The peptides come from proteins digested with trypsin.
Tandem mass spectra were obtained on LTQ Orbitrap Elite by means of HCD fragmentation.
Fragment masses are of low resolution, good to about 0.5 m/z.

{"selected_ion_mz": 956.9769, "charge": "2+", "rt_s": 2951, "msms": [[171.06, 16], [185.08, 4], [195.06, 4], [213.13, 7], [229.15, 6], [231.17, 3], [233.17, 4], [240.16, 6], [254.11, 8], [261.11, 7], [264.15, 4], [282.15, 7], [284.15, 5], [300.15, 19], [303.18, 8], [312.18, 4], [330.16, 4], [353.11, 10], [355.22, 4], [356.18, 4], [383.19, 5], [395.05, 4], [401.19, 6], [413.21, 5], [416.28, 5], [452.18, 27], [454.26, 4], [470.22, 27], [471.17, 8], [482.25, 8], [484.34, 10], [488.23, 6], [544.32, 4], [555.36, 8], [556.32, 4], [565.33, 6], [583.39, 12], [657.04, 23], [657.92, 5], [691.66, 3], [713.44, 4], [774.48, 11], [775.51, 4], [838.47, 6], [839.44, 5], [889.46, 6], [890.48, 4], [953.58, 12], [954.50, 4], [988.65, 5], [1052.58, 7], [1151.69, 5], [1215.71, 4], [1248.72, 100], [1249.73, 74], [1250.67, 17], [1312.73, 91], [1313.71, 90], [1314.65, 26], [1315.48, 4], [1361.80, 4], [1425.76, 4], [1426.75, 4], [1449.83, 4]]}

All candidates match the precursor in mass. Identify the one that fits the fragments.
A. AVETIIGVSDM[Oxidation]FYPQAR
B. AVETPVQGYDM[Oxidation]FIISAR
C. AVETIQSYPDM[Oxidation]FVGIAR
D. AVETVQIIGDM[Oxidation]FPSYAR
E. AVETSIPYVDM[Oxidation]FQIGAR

E, that is, AVETSIPYVDM[Oxidation]FQIGAR.

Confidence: 99%
Identified fragments: 171.06 b2; 229.15 y2-NH3; 282.15 b3-H2O; 300.15 b3; 303.18 y3; 383.19 b4-H2O; 401.19 b4; 416.28 y4; 470.22 b5-H2O; 471.17 b5-H2O iso1; 488.23 b5; 544.32 y5; 583.39 b6-H2O; 657.04 y11(2+); 713.44 y12(2+); 838.47 y7; 953.58 y8; 954.50 y8 iso1; 1052.58 y9; 1215.71 y10; 1312.73 y11; 1313.71 y11 iso1; 1425.76 y12